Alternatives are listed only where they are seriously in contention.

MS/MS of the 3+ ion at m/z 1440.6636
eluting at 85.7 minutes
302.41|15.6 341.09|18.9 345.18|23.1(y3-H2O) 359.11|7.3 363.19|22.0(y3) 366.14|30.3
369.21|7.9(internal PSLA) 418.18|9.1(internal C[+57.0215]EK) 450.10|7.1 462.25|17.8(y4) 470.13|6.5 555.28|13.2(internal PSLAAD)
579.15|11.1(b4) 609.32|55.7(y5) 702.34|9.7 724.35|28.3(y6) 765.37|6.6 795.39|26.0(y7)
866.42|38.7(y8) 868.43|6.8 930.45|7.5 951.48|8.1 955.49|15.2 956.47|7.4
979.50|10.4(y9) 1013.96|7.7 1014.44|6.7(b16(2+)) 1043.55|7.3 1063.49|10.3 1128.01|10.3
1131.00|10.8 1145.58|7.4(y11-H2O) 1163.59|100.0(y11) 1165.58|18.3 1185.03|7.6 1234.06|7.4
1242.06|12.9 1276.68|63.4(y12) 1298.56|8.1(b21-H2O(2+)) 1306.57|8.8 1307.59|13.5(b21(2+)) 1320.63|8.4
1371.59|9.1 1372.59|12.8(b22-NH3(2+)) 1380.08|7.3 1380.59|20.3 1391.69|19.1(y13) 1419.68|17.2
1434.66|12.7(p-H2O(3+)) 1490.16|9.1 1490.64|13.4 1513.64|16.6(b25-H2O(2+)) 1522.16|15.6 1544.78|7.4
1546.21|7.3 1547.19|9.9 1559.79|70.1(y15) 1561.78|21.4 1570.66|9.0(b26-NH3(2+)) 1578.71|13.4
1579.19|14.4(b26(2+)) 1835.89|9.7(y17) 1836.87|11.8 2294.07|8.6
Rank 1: EC[+57.0215]C[+57.0215]EKPLLEK[+43.0058]SHC[+57.0215]IAEVENDEM[+15.9949]PADLPSLAADFVESK
Certainty: outside chance
Next best: EC[+57.0215]C[+57.0215]EK[+43.0058]PLLEKSHC[+57.0215]IAEVENDEM[+15.9949]PADLPSLAADFVESK - outside chance
Positional isomers that this scan does not fully resolve.
Precursor neutral mass: 4318.969 Da

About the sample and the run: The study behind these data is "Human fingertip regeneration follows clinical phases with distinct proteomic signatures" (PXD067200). Sample species: Homo sapiens. Experimental condition: material: wound fluid; clinical group: fingertip amputation wound; treatment: silicone finger cap. The enzyme used for digestion was trypsin. Measurements were performed with Q Exactive HF as the instrument.